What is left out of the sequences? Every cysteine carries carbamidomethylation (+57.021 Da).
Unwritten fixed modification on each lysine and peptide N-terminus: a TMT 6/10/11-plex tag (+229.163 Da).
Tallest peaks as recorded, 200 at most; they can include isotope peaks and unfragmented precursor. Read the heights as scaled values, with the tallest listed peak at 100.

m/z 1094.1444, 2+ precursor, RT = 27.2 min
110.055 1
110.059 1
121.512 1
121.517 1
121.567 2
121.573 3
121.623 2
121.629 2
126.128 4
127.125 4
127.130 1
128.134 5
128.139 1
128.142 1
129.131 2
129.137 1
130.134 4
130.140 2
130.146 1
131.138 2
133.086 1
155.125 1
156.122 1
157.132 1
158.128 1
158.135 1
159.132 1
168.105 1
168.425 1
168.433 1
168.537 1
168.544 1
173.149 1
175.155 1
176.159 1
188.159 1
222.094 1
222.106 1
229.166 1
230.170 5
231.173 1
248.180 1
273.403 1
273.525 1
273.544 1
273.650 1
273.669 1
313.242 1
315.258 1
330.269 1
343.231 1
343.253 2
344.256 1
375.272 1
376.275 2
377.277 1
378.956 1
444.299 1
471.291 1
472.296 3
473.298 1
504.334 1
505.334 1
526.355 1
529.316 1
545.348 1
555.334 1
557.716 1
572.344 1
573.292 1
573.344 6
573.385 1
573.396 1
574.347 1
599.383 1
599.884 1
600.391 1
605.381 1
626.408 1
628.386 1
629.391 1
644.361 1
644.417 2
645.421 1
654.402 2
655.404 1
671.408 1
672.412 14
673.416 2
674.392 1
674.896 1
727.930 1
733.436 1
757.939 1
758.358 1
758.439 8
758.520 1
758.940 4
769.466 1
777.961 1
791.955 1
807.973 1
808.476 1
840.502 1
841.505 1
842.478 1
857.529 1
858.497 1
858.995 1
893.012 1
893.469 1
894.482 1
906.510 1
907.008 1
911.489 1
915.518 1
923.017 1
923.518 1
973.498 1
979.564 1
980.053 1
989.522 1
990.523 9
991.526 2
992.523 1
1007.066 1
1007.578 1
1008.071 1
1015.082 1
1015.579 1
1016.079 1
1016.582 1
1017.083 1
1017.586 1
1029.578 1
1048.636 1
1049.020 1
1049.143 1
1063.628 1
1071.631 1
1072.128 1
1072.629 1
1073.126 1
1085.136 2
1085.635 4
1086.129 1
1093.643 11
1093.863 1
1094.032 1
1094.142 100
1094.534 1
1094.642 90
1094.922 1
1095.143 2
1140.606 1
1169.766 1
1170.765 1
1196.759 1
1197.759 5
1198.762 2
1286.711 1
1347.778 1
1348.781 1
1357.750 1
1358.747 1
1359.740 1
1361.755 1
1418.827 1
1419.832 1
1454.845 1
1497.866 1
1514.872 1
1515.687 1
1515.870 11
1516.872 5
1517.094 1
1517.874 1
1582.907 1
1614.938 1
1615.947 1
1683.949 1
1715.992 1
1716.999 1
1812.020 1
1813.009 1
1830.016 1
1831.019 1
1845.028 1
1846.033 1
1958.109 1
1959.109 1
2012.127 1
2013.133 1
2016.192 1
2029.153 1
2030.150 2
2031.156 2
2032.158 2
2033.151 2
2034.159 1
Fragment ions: 1094.142 is p^2, 1094.642 is p^2 13C, 672.412 is b4, 1515.870 is y9, 990.523 is y6, 758.439 is y9^2, 573.344 is b3, 230.170 is intact tag, 1516.872 is y9 13C, 1197.759 is b7, 128.134 is tag reporter, 130.134 is tag reporter, 126.128 is tag reporter, 758.940 is y9^2 13C, 1085.635 is p-NH3^2, 127.125 is tag reporter, 472.296 is b2, 991.526 is y6 13C, 654.402 is b4-H2O, 376.275 is y1, 1095.143 is p^2 13C2, 343.253 is b1, 673.416 is b4 13C, 129.131 is tag reporter, 644.417 is a4, 130.140 is tag reporter, 1085.136 is p-H2O^2, 131.138 is tag reporter, 1198.762 is b7 13C, 1086.129 is p-NH3^2 13C, 858.497 is y11^2, 1347.778 is y7, 923.017 is y12^2, 504.334 is y2, 807.973 is y10^2, 605.381 is y3, 840.502 is b6, 526.355 is int PAK, 574.347 is b3 13C, 315.258 is a1, 1715.992 is y11, 906.510 is b12^2, 923.518 is y12^2 13C, 1845.028 is y12, 1614.938 is y10, 858.995 is y11^2 13C, 555.334 is b3-H2O, 674.392 is y7^2, 808.476 is y10^2 13C, 733.436 is y4, 1169.766 is a7, 599.383 is b7^2, 907.008 is b12^2 13C, 1846.033 is y12 13C, 127.130 is tag reporter, 1615.947 is y10 13C, 1716.999 is y11 13C, 444.299 is a2, 129.137 is tag reporter, 1348.781 is y7 13C, 655.404 is b4-H2O 13C, 1418.827 is y8, 791.955 is b10^2, 545.348 is a3, 473.298 is b2 13C, 769.466 is b5, 645.421 is a4 13C, 1582.907 is b10, 1683.949 is b11, 1812.020 is b12, 842.478 is b11^2, 231.173 is intact tag 13C, 893.469 is y5, 600.391 is b7^2 13C2, 1813.009 is b12 13C, 674.896 is y7^2 13C, 841.505 is b6 13C, 973.498 is y6-NH3, 344.256 is b1 13C, 1419.832 is y8 13C, 130.146 is tag reporter, 505.334 is y2 13C, 377.277 is y1 13C, 1170.765 is a7 13C, 599.884 is b7^2 13C, 128.142 is tag reporter, 128.139 is tag reporter, 1497.866 is y9-H2O, 1454.845 is b9, 1517.874 is y9 13C2, 727.930 is b9^2, 992.523 is y6 13C2
Plausible peptides:
1) LETVPAKPCQTQK	almost certain, 99%
Modifications: only the fixed ones; Molecular formula: C88[13C]12H170N21[15N]3O27S; Error: +1.9 ppm; Intensity explained: 84%; Bond coverage: 12 of 12; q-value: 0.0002; Residues the ladder does not order: none

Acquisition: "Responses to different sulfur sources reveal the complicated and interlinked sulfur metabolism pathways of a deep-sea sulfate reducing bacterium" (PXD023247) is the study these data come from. Organism(s): Oceanidesulfovibrio marinus. Sample conditions: run type: fraction series; strain: CS1; material: cells. Peptides were produced with trypsin as the protease. Fragmentation by HCD; spectra measured on Q Exactive Plus.